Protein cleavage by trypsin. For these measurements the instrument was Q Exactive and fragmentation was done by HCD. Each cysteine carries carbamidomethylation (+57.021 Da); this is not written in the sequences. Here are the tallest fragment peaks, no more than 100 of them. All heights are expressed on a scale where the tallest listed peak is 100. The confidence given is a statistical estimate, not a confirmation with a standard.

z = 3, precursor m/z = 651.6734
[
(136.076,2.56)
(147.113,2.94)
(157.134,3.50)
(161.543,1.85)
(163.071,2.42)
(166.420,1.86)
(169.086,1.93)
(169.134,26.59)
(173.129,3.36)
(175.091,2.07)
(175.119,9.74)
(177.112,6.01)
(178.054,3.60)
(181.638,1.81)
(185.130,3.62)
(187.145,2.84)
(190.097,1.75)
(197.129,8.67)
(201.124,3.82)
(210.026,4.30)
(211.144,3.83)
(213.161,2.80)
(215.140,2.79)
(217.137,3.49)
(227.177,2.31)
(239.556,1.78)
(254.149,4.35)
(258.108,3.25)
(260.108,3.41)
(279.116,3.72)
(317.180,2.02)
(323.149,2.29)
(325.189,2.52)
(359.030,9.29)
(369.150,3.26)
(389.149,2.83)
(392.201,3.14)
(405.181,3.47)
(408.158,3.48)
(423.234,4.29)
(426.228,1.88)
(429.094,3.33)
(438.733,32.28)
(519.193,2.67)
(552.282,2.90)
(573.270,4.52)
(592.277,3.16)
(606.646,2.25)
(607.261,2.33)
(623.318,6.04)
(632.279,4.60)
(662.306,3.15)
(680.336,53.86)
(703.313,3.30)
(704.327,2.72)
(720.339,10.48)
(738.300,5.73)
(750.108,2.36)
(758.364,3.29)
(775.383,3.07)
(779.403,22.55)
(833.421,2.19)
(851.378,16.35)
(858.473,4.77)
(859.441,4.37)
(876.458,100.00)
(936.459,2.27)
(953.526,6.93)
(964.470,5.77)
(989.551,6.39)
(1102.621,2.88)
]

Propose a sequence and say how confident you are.
LAMQEFMILPVGAETFR 99%

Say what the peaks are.
157.134 = a2+, 169.134 = internal PV-CO, 175.119 = y1+, 185.130 = b2+, 197.129 = internal PV, 211.144 = internal LP, 227.177 = internal IL, 254.149 = internal PVG, 258.108 = internal QE, 260.108 = internal MQ, 279.116 = internal FM, 325.189 = internal PVGA, 389.149 = internal MQE, 392.201 = internal FMI, 408.158 = internal EFM, 423.234 = y3+, 438.733 = y8++, 552.282 = y4+, 573.270 = b5+, 623.318 = y5+, 680.336 = y6+, 703.313 = b6-NH3+, 720.339 = b6+, 779.403 = y7+, 851.378 = b7+, 859.441 = y8-NH3+, 876.458 = y8+, 964.470 = b8+, 989.551 = y9+, 1102.621 = y10+